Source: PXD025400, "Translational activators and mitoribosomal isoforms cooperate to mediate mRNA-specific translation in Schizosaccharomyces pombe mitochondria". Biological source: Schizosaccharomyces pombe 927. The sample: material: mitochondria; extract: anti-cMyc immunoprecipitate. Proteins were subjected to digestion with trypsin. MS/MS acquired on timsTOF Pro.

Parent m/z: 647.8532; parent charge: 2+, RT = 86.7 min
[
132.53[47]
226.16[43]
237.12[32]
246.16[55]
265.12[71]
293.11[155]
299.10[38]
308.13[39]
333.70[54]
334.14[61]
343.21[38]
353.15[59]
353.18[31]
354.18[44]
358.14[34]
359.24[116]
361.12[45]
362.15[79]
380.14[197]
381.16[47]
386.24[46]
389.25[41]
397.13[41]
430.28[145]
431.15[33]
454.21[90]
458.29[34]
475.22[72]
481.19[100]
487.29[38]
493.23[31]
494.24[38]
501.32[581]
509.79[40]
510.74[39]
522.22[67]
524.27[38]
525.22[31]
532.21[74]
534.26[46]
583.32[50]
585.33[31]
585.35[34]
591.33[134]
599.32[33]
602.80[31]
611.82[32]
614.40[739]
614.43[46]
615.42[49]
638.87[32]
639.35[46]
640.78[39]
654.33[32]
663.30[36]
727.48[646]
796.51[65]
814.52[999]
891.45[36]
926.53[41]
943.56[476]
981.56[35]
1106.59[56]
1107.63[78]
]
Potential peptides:
  STYESLIAALAR (0.99)
PTMs: none
Theoretical neutral mass: 1293.6929 Da
Matched intensity: 68%
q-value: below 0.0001
Fragment matches: 246.16 = y2, 359.24 = y3, 430.28 = y4, 501.32 = y5, 614.40 = y6, 727.48 = y7, 814.52 = y8, 943.56 = y9, 481.19 = b4, 796.51 = y8-H2O, 926.53 = y9-NH3, 334.14 = b3-H2O, 663.30 = b6-H2O, 639.35 = p-NH3^2, 237.12 = int TY-CO, 265.12 = int TY, 293.11 = int YE, 380.14 = int YES, 493.23 = int YESL